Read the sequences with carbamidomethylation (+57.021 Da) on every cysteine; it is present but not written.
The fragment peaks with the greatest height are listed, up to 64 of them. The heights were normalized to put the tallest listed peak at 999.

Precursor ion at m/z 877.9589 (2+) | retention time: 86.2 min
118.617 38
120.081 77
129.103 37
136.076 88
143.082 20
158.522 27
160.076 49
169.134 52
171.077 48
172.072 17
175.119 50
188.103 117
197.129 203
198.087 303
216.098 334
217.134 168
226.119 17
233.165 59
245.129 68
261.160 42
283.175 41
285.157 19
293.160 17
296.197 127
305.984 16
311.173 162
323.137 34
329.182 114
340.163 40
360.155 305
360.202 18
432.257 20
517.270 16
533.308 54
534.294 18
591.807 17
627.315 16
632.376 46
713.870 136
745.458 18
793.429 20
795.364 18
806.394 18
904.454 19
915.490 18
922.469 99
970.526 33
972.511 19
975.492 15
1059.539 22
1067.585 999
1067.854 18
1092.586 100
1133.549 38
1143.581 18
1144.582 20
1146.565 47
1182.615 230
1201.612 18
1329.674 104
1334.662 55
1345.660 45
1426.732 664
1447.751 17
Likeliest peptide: NTIPFDPN(-17.03)GALVTSGIR [medium, 70%]; alternatively other [very low, 30%]
Neutral mass: 1753.903 Da
Peak labels: 120.081 imm. F, 175.119 y(1), 188.103 a(2), 198.087 b(2)-H2O, 216.098 b(2), 217.134 int. PF-CO, 245.129 int. PF, 311.173 b(3)-H2O, 323.137 int. PN(-17.03)GA, 329.182 b(3), 360.155 int. PFD, 432.257 y(4), 533.308 y(5), 534.294 y(11)++, 591.807 y(12)++, 632.376 y(6), 713.870 y(14)++, 745.458 y(7), 970.526 y(10), 1067.585 y(11), 1182.615 y(12), 1329.674 y(13), 1426.732 y(14)

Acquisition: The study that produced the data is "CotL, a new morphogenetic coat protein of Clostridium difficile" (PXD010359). The origin of the sample is Clostridioides difficile 630. The sample: strain: 630; material: spores; extract: total spore proteins, urea 8 M. Enzyme used for proteolysis: trypsin. Instrument: Q Exactive HF, HCD.